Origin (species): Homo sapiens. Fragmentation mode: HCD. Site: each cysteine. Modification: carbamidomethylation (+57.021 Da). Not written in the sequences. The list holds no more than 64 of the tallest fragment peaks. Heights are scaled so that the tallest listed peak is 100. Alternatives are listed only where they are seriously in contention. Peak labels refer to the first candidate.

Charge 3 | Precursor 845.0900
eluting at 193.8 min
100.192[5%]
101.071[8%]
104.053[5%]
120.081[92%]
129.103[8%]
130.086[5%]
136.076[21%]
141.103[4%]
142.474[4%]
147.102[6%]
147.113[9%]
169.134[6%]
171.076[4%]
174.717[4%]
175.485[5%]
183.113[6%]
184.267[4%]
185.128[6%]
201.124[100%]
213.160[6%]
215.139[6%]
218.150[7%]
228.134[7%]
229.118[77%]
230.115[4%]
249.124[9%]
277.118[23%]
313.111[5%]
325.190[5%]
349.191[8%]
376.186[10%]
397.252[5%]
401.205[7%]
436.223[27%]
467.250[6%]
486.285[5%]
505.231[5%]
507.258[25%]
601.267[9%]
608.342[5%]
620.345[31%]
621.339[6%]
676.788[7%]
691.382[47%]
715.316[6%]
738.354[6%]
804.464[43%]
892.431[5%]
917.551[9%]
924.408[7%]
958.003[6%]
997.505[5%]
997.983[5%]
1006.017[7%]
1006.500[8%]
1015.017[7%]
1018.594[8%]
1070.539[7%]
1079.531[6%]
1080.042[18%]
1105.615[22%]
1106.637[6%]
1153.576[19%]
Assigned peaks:
147.113  y1
218.150  y2
349.191  y3
436.223  y4
507.258  y5
620.345  y6
691.382  y7
804.464  y8
917.551  y9
1018.594  y10
958.003  y18^2
1015.017  y19^2
229.118  b2
376.186  b3
505.231  b4
601.267  b10^2
129.103  y1-18
130.086  y1-17
608.342  y12-18^2
1006.017  y19-18^2
1006.500  y19-17^2
1070.539  y20-18^2
201.124  a2
185.128  LA internal
215.139  TL internal
228.134  QV internal
230.115  TQ internal
249.124  FE-28 internal
277.118  FE internal
101.071  Q immonium
104.053  M immonium
120.081  F immonium
Best hit: DLFENTN(deam)HTQVQSTLLALASMAK, 50% / DLFENTNHTQ(deam)VQSTLLALASMAK, 30% / DLFENTNHTQVQ(deam)STLLALASMAK, 15%
Organism: Homo sapiens